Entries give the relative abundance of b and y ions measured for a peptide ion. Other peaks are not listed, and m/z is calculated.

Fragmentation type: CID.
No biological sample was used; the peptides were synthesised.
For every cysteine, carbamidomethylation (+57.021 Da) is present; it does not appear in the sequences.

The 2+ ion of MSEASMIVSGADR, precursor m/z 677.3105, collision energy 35
219.080  2% [b2]
290.146  8% [y2]
348.122  5% [b3]
359.198  1% [y7^2]
361.183  6% [y3]
418.204  65% [y4]
419.159  22% [b4]
424.718  1% [y8^2]
468.234  1% [y9^2]
505.237  100% [y5]
506.192  23% [b5]
568.274  6% [y11^2]
604.305  92% [y6]
611.790  6% [y12^2]
637.232  21% [b6]
717.389  66% [y7]
750.316  27% [b7]
848.429  37% [y8]
849.384  48% [b8]
935.461  43% [y9]
936.417  43% [b9]
993.438  4% [b10]
1006.499  18% [y10]
1064.475  6% [b11]
1135.541  9% [y11]
1179.502  3% [b12]
1222.573  4% [y12]

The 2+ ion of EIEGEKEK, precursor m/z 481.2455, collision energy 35
147.113  6% [y1]
243.134  14% [b2]
276.155  13% [y2]
360.182  10% [y6^2]
372.177  3% [b3]
404.250  100% [y3]
416.724  10% [y7^2]
429.198  8% [b4]
533.293  6% [y4]
558.241  5% [b5]
590.314  23% [y5]
719.357  48% [y6]
815.378  15% [b7]
832.441  16% [y7]

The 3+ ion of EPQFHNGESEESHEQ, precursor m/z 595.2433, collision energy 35
207.093  1% [y3^2]
227.103  2% [b2]
276.119  7% [y2]
315.130  5% [y5^2]
320.148  2% [b5^2]
355.161  1% [b3]
377.169  1% [b6^2]
379.651  13% [y6^2]
413.178  19% [y3]
423.167  100% [y7^2]
470.201  4% [b8^2]
487.689  16% [y8^2]
500.210  84% [y4]
502.230  12% [b4]
513.717  13% [b9^2]
516.199  8% [y9^2]
573.221  26% [y10^2]
578.239  73% [b10^2]
629.253  93% [y5]
639.289  1% [b5]
641.750  45% [y11^2]
642.760  11% [b11^2]
686.276  2% [b12^2]
715.284  68% [y12^2]
753.331  1% [b6]
754.805  2% [b13^2]
758.295  48% [y6]
779.314  9% [y13^2]
810.353  44% [b7]
819.327  16% [b14^2]
845.327  96% [y7]
939.396  1% [b8]
974.370  3% [y8]
1026.427  1% [b9]
1031.391  2% [y9]
1145.434  1% [y10]
1155.470  1% [b10]

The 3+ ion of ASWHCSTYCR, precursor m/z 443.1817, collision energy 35
159.076  11% [b2]
175.119  24% [y1]
241.611  11% [b4^2]
249.610  8% [y3^2]
300.134  3% [y4^2]
321.626  4% [b5^2]
335.150  12% [y2]
343.650  5% [y5^2]
345.156  5% [b3]
365.142  4% [b6^2]
415.666  25% [b7^2]
423.665  8% [y6^2]
482.215  3% [b4]
492.195  7% [y7^2]
497.198  8% [b8^2]
498.213  35% [y3]
577.213  9% [b9^2]
585.234  100% [y8^2]
599.261  18% [y4]
628.750  27% [y9^2]
642.245  4% [b5]
686.293  4% [y5]
729.277  5% [b6]
830.325  1% [b7]
846.323  1% [y6]

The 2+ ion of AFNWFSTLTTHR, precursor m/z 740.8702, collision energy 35
219.113  2% [b2]
312.178  7% [y2]
333.156  10% [b3]
408.222  1% [y7^2]
413.226  16% [y3]
514.273  41% [y4]
519.235  19% [b4]
574.796  14% [y9^2]
627.357  26% [y5]
631.817  52% [y10^2]
666.303  16% [b5]
705.352  19% [y11^2]
728.405  29% [y6]
753.336  2% [b6]
815.437  100% [y7]
854.383  2% [b7]
962.505  94% [y8]
967.467  5% [b8]
1068.515  3% [b9]
1148.585  25% [y9]
1169.563  1% [b10]
1262.628  6% [y10]
1306.621  6% [b11]

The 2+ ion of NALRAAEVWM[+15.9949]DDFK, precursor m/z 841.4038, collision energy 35
294.181  52% [y2]
299.171  4% [b3]
363.698  4% [b7^2]
409.208  28% [y3]
413.233  2% [b8^2]
455.272  10% [b4]
478.713  5% [y7^2]
506.272  6% [b9^2]
524.235  10% [y4]
526.310  15% [b5]
543.234  7% [y8^2]
578.753  7% [y9^2]
597.347  20% [b6]
614.271  7% [y10^2]
637.303  8% [b11^2]
671.271  23% [y5]
692.322  35% [y11^2]
694.817  38% [b12^2]
726.389  100% [b7]
748.864  8% [y12^2]
768.351  32% [b13^2]
784.382  17% [y13^2]
825.458  82% [b8]
857.350  21% [y6]
956.418  25% [y7]
1011.537  36% [b9]
1085.461  6% [y8]
1156.498  10% [y9]
1158.572  20% [b10]
1227.535  9% [y10]
1273.599  41% [b11]
1383.636  1% [y11]
1388.626  79% [b12]
1496.720  2% [y12]
1535.695  22% [b13]

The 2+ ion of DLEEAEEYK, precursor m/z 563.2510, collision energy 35
229.118  35% [b2]
310.176  17% [y2]
320.153  1% [y5^2]
358.161  20% [b3]
384.674  2% [y6^2]
439.219  17% [y3]
449.195  17% [y7^2]
487.203  22% [b4]
505.737  13% [y8^2]
558.241  1% [b5]
568.261  4% [y4]
639.298  36% [y5]
687.283  10% [b6]
768.341  63% [y6]
816.326  11% [b7]
897.384  100% [y7]
979.389  17% [b8]
1010.468  1% [y8]

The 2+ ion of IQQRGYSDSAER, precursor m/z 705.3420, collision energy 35
242.150  2% [b2]
304.162  1% [y2]
370.208  1% [b3]
373.701  1% [b6^2]
375.199  1% [y3]
414.180  1% [y7^2]
417.217  1% [b7^2]
442.691  1% [y8^2]
462.231  79% [y4]
474.730  1% [b8^2]
518.246  1% [b9^2]
520.741  1% [y9^2]
526.310  7% [b4]
553.765  1% [b10^2]
577.258  3% [y5]
583.331  2% [b5]
584.771  4% [y10^2]
618.286  1% [b11^2]
648.800  2% [y11^2]
664.290  6% [y6]
746.394  3% [b6]
827.353  3% [y7]
833.426  2% [b7]
884.374  20% [y8]
948.453  100% [b8]
1035.485  3% [b9]
1040.476  1% [y9]
1106.522  6% [b10]
1168.534  1% [y10]
1235.565  21% [b11]

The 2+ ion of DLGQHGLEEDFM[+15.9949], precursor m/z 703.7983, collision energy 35
229.118  1% [b2]
286.140  1% [b3]
313.122  35% [y2]
414.198  1% [b4]
428.149  21% [y3]
490.228  1% [b9^2]
497.203  1% [y8^2]
547.741  6% [b10^2]
551.257  5% [b5]
557.191  23% [y4]
561.232  2% [y9^2]
589.743  50% [y10^2]
608.279  2% [b6]
621.275  18% [b11^2]
646.285  6% [y11^2]
686.234  29% [y5]
721.363  33% [b7]
799.318  1% [y6]
850.405  61% [b8]
856.339  5% [y7]
979.448  66% [b9]
993.398  6% [y8]
1094.475  60% [b10]
1121.457  1% [y9]
1178.478  9% [y10]
1241.543  100% [b11]

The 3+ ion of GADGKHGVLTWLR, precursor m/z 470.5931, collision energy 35
175.119  7% [y1]
215.108  4% [b5^2]
237.645  1% [y3^2]
244.093  10% [b3]
283.638  5% [b6^2]
288.169  15% [y4^2]
288.203  15% [y2]
301.114  2% [b4]
312.148  8% [b7^2]
344.711  7% [y5^2]
361.683  21% [b8^2]
394.245  2% [y6^2]
418.225  34% [b9^2]
422.756  2% [y7^2]
429.209  3% [b5]
474.282  7% [y3]
491.285  12% [y8^2]
555.333  5% [y9^2]
561.788  1% [b11^2]
566.268  10% [b6]
575.330  68% [y4]
583.843  34% [y10^2]
618.330  3% [b12^2]
623.290  6% [b7]
641.357  100% [y11^2]
676.875  2% [y12^2]
688.414  56% [y5]
722.358  11% [b8]
787.482  2% [y6]
835.442  3% [b9]
844.504  5% [y7]
936.490  1% [b10]
981.563  2% [y8]

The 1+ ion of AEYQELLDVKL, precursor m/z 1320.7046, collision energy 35
474.292  9% [y4]
492.209  8% [b4]
587.376  17% [y5]
621.251  34% [b5]
700.460  24% [y6]
734.336  75% [b6]
829.503  24% [y7]
847.420  72% [b7]
957.562  6% [y8]
962.447  100% [b8]
1061.515  98% [b9]
1120.625  44% [y9]
1189.610  10% [b10]
1249.667  4% [y10]

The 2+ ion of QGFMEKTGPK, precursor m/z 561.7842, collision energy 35
186.087  5% [b2]
244.166  9% [y2]
301.187  10% [y3]
330.190  1% [y6^2]
333.156  16% [b3]
361.171  3% [b6^2]
395.710  7% [y7^2]
402.235  21% [y4]
440.205  63% [b8^2]
464.196  3% [b4]
469.244  22% [y8^2]
488.731  18% [b9^2]
497.755  39% [y9^2]
530.330  100% [y5]
593.239  7% [b5]
659.372  24% [y6]
721.334  11% [b6]
790.413  32% [y7]
822.381  1% [b7]
879.403  35% [b8]
937.481  18% [y8]
976.456  14% [b9]
994.503  8% [y9]

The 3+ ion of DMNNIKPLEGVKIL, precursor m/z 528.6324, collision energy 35
187.144  2% [y3^2]
245.186  5% [y2]
247.075  7% [b2]
265.189  1% [y5^2]
329.710  4% [y6^2]
358.673  4% [b6^2]
361.118  3% [b3]
373.281  6% [y3]
386.252  3% [y7^2]
407.200  4% [b7^2]
434.779  18% [y8^2]
463.742  17% [b8^2]
472.349  23% [y4]
475.161  14% [b4]
498.826  32% [y9^2]
528.263  1% [b9^2]
529.371  1% [y5]
555.368  20% [y10^2]
556.774  5% [b10^2]
588.245  22% [b5]
606.308  2% [b11^2]
612.390  23% [y11^2]
658.413  11% [y6]
669.411  100% [y12^2]
670.356  21% [b12^2]
716.340  4% [b6]
726.898  18% [b13^2]
734.931  2% [y13^2]
771.497  3% [y7]
813.392  6% [b7]
868.550  3% [y8]
926.476  8% [b8]
996.645  1% [y9]
1055.519  1% [b9]
1112.541  1% [b10]
1211.609  1% [b11]
1223.772  1% [y11]
1339.704  1% [b12]

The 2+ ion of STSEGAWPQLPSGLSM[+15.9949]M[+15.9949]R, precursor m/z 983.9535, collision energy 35
276.119  1% [b3]
322.154  1% [y2]
405.162  1% [b4]
462.183  1% [b5]
469.190  1% [y3]
512.252  1% [y9^2]
533.220  2% [b6]
556.222  3% [y4]
576.281  1% [y10^2]
624.807  2% [y11^2]
669.306  1% [y5]
717.847  14% [y12^2]
719.299  14% [b7]
726.327  2% [y6]
753.366  1% [y13^2]
781.876  3% [y14^2]
813.359  1% [y7]
816.352  1% [b8]
846.398  7% [y15^2]
889.914  5% [y16^2]
910.412  57% [y8]
940.438  1% [y17^2]
944.411  4% [b9]
1023.496  9% [y9]
1057.495  23% [b10]
1151.555  2% [y10]
1154.548  1% [b11]
1241.580  1% [b12]
1248.608  100% [y11]
1298.601  1% [b13]
1411.685  3% [b14]
1434.687  7% [y12]
1498.717  1% [b15]
1505.724  1% [y13]
1562.745  1% [y14]
1645.753  1% [b16]
1778.820  1% [y16]
1792.788  1% [b17]